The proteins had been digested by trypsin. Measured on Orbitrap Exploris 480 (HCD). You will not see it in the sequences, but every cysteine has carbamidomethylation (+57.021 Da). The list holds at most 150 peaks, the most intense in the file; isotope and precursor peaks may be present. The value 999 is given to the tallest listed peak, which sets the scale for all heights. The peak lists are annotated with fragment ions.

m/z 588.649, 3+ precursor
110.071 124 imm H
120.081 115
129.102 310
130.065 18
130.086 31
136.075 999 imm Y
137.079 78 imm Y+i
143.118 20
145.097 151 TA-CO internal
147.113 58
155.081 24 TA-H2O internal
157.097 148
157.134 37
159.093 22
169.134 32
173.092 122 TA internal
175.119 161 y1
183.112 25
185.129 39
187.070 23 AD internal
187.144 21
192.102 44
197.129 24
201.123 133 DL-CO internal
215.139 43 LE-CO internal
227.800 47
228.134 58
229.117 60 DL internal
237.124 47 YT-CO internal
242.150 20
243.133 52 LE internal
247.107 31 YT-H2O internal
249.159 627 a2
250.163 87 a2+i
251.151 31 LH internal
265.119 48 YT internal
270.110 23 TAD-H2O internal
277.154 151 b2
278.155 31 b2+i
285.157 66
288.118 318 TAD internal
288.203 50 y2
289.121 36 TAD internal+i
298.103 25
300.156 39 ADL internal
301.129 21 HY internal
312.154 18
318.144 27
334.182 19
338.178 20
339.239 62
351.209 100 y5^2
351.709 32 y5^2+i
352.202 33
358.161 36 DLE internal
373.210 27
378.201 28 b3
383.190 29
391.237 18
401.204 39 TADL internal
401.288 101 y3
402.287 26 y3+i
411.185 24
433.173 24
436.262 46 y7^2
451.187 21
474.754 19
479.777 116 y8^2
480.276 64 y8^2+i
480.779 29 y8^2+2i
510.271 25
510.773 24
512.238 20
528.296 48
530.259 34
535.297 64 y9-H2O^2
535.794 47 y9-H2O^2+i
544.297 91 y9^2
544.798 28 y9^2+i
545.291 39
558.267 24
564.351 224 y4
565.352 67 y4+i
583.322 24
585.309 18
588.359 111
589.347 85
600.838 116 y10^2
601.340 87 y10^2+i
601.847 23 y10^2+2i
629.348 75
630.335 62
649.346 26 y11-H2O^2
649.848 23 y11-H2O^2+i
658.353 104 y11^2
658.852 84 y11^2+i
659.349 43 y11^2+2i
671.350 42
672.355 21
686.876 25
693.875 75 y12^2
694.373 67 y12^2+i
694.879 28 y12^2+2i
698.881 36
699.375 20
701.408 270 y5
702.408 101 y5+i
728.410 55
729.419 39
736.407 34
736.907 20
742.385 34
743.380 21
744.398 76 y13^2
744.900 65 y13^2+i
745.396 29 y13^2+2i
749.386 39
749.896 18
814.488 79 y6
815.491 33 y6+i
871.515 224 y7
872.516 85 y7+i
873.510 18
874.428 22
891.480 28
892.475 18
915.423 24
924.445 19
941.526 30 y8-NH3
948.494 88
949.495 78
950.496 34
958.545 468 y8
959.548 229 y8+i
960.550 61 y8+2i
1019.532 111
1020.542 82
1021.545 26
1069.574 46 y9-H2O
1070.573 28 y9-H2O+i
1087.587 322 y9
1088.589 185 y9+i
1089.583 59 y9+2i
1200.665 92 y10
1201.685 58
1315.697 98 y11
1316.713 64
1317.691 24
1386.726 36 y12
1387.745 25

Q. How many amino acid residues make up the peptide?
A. 15 residues in total.

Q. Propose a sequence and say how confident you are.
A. LYTADLESGLHYLLR 99%

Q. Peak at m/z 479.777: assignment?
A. m/z 479.777 is labelled y8^2, which refers to the last 8 residues (SGLHYLLR), charge 2+.